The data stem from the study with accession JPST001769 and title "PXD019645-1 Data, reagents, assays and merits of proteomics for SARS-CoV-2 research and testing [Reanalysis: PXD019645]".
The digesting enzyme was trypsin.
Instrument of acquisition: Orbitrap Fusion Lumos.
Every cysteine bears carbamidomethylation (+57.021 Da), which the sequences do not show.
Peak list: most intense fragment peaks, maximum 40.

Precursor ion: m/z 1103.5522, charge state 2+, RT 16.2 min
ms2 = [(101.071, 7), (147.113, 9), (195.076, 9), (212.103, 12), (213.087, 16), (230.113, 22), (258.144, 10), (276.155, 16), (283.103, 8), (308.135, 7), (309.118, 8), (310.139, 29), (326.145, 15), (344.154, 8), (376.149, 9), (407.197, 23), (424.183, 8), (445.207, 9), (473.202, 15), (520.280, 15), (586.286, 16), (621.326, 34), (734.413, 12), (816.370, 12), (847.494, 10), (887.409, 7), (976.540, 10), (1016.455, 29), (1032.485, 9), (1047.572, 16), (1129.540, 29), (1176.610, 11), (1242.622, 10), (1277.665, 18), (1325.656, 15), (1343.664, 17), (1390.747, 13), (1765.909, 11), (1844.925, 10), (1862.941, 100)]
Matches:
1. QTNPPDYLTEAELITLMEK (0.99)
Modified residues: none; Theoretical neutral mass: 2205.0875 Da; Precursor error: +1.1 ppm; Backbone bonds with an ion: 14 of 18; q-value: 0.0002; Precursor neutral mass: 2205.090 Da; Order not fixed by the main ion series: Q1-T2, P4-Y7
Ion assignments:
101.071 a1+
147.113 y1+
212.103 b2-H2O+
213.087 b2-NH3+
230.113 b2+
258.144 y2-H2O+
276.155 y2+
310.139 PPD internal
326.145 b3-H2O+
344.154 b3+
376.149 PDY internal
407.197 y3+
424.183 b4-NH3+
473.202 PPDY internal
520.280 y4+
586.286 PPDYL internal
621.326 y5+
734.413 y6+
847.494 y7+
976.540 y8+
1047.572 y9+
1176.610 y10+
1277.665 y11+
1390.747 y12+
1844.925 y16-H2O+
1862.941 y16+